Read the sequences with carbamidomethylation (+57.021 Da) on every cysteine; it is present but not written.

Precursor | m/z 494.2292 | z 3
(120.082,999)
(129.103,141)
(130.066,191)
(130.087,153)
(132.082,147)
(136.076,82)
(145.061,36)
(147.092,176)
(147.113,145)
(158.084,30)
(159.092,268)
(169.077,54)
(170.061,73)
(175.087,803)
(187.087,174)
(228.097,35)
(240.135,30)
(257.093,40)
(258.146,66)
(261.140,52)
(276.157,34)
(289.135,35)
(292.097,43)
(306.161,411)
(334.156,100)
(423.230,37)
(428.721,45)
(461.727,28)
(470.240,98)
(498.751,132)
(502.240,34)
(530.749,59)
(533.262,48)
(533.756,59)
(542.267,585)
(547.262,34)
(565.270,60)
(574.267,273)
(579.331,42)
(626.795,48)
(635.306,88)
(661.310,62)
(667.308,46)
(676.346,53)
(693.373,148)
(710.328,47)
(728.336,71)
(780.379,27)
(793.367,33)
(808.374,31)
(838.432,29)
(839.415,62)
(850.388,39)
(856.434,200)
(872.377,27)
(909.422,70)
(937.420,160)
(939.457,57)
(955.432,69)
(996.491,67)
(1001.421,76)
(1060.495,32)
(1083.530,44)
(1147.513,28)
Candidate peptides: {"FWSGM[+15.9949]YNRFEK": "99%"}
Mods: oxidation on M5 | Chemical formula: C69H93N17O18S | Calculated monoisotopic mass: 1479.6605 Da | Error: +3.5 ppm | Intensity explained: 64% | Bond coverage: 10 of 10 | Observed mass: 1479.666 Da | Residues whose order the peaks leave open: none
Peak annotations: imm. F (120.082) | y1-H2O (129.103) | y2-NH3++ (130.066) | y1-NH3 (130.087) | imm. Y (136.076) | internal SG (145.061) | y1 (147.113) | imm. W (159.092) | y2-H2O (258.146) | y2 (276.157) | internal SGM[+15.9949] (292.097) | a2 (306.161) | b2 (334.156) | y3 (423.230) | y6++ (428.721) | y7-CH4SO++ (470.240) | y8-CH4SO++ (498.751) | y7++ (502.240) | y8++ (530.749) | y9-CH4SO++ (542.267) | internal NRFE (547.262) | y9++ (574.267) | y4 (579.331) | y10-CH4SO++ (635.306) | y10++ (667.308) | y5-NH3 (676.346) | y5 (693.373) | y6-H2O (838.432) | y6-NH3 (839.415) | y6 (856.434) | y8-CH4SO (996.491) | y8 (1060.495) | y9-CH4SO (1083.530) | y9 (1147.513)

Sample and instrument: Organism(s): Homo sapiens. Digestion of the proteins employed trypsin. Tandem mass spectra were obtained by HCD.